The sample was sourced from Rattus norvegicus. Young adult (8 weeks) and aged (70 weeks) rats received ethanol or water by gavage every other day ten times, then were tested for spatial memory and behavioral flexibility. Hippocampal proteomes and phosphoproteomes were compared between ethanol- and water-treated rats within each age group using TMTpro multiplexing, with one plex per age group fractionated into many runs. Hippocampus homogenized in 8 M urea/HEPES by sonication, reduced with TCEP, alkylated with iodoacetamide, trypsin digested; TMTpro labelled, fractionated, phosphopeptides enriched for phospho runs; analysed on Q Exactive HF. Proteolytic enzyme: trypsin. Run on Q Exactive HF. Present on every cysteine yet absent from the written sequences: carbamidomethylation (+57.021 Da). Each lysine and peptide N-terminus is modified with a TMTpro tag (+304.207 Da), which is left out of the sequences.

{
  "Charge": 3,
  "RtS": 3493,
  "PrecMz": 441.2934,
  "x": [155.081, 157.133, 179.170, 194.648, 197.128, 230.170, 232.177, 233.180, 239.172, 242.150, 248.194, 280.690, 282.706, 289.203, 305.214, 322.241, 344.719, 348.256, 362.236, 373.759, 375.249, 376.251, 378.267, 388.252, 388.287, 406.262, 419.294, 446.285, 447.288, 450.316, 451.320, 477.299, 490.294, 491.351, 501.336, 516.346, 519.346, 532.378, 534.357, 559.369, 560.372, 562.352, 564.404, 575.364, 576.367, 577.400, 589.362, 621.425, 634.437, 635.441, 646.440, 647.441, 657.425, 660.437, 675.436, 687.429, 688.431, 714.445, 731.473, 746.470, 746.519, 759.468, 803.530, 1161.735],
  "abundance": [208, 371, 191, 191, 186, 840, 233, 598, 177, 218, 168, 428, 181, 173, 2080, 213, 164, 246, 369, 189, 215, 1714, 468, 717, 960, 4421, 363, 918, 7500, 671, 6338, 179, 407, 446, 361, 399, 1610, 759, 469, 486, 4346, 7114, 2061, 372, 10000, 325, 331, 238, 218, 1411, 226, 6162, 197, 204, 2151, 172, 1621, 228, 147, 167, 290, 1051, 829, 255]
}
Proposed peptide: TIGVIT[Dehydrated]K
Estimated probability: 0.90
Precursor mass error: -3.2 ppm
Cleavages seen: 6 of 6
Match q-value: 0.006
Neutral mass: 1320.858 Da
Residues the ladder does not order: none
Ion assignments:
197.128 IT[Dehydrated] internal
305.214 whole tag
373.759 y4^2
378.267 a1
406.262 b1
451.320 y1
491.351 a2
501.336 b2-H2O
516.346 y2-H2O
519.346 b2
534.357 y2
576.367 b3
647.441 y3
657.425 b4-H2O
675.436 b4
803.530 y5